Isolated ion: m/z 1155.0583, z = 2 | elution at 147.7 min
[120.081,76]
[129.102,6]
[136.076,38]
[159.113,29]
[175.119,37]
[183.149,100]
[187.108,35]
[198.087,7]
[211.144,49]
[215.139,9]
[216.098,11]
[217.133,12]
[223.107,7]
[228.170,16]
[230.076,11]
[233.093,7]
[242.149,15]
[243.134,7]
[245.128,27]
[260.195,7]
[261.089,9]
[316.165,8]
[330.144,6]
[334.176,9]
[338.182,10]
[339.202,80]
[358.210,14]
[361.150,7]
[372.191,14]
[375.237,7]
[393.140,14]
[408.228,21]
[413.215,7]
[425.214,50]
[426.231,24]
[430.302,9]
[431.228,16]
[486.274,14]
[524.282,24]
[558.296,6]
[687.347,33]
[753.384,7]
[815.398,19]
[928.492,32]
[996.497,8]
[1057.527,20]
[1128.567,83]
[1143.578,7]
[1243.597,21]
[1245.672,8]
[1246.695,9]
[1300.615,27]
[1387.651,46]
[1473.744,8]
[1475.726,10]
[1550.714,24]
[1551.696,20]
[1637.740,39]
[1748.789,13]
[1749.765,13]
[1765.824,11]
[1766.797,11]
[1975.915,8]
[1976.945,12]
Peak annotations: 175.119 y1+, 338.182 y2+, 425.214 y3+, 524.282 y4+, 687.347 y5+, 815.398 y6+, 928.492 y7+, 1057.527 y8+, 1128.567 y9+, 1243.597 y10+, 1300.615 y11+, 1387.651 y12+, 1550.714 y13+, 1637.740 y14+, 187.108 b2+, 334.176 b3+, 431.228 b4+, 1748.789 y15-NH3+, 316.165 b3-H2O+, 413.215 b4-H2O+, 159.113 a2+, 183.149 PI-CO internal, 198.087 QS-H2O internal, 211.144 PI internal, 215.139 EL-CO internal, 216.098 QS internal, 217.133 FP-CO internal, 242.149 IQ internal, 243.134 EL internal, 245.128 FP internal, 339.202 PIQ internal, 358.210 FPI internal, 486.274 FPIQ internal, 120.081 imm F, 136.076 imm Y
Assignment: SVFPIQSYSGN(+0.98)AELQYVSYR - confident
Modified residues: deamidation on N11
Chemical formula: C105H153N25O34
Theoretical neutral mass: 2308.1012 Da
Cleavages seen: 17 of 19
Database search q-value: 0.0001
Protein match: DNA-directed RNA polymerase subunit beta (rpoB, B4EYU9)
Location: 55-74
Neutral mass: 2308.102 Da

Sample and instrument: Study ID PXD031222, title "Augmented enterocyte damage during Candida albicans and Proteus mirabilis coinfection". The study's record names Candida albicans and Proteus mirabilis HI4320. The study asks why coinfection of enterocytes with Candida albicans and Proteus mirabilis causes more host cell damage than either microbe alone. For proteomics, P. mirabilis was grown in plain cell culture medium (KBM) or in Candida-conditioned KBM (CCM) for 5 h. Bacterial pellets (proteome) and supernatants (secretome) were analysed to compare hemolysin HpmA abundance. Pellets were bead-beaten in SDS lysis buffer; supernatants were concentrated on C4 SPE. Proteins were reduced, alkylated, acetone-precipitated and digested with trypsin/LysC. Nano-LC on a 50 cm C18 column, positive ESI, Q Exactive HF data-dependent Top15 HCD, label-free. Conditions of this sample: strain: HI4320; medium: KBM cell culture medium; treatment: none (unconditioned medium); time: 5 h. Digestion was done with trypsin. Instrument for these spectra: Q Exactive HF.